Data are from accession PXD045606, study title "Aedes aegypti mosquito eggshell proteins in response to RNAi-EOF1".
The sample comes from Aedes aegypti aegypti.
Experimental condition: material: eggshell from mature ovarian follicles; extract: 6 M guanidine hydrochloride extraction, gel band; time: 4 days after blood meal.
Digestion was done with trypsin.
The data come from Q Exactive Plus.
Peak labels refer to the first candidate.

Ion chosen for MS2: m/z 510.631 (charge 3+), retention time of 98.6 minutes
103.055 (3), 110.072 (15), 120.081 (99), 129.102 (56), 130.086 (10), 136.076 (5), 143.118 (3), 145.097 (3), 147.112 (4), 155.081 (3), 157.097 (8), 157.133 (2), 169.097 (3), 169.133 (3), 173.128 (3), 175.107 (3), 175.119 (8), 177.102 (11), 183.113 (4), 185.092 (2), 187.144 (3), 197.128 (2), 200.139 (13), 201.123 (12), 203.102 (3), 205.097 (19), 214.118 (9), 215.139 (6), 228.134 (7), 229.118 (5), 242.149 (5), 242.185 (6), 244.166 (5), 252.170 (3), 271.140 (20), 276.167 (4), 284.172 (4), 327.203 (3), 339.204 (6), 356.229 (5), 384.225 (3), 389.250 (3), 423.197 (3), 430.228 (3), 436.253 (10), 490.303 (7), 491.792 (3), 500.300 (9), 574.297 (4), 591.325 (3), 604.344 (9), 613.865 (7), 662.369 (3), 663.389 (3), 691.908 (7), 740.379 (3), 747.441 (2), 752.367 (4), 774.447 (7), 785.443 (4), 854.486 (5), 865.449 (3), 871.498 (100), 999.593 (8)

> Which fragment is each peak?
{"y1 +R": 175.12, "y2 +T": 276.17, "y3 +L": 389.25, "y4 +T": 490.30, "y5 +N": 604.34, "y7 +GL": 774.45, "y8 +P": 871.50, "y8++": 436.25, "y9 +K": 999.59, "y9++": 500.30, "y11++ +NL": 613.87, "y13++ +GV": 691.91, "b2 +FG": 205.10, "y9-NH3++": 491.79, "a2": 177.10, "GV-CO internal": 129.10, "PG internal": 155.08, "GV internal": 157.10, "TL-CO internal": 187.14, "TL-H2O internal": 197.13, "NL-CO internal": 200.14, "VN internal": 214.12, "TL internal": 215.14, "NL internal": 228.13, "LK internal": 242.19, "GVN internal": 271.14, "VNL internal": 327.20, "NLK internal": 356.23, "GVNL internal": 384.23, "NTLT internal": 430.23, "Imm-F": 120.08}

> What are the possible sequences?
FGVNLKPGLNTLTR
Estimated confidence: very strong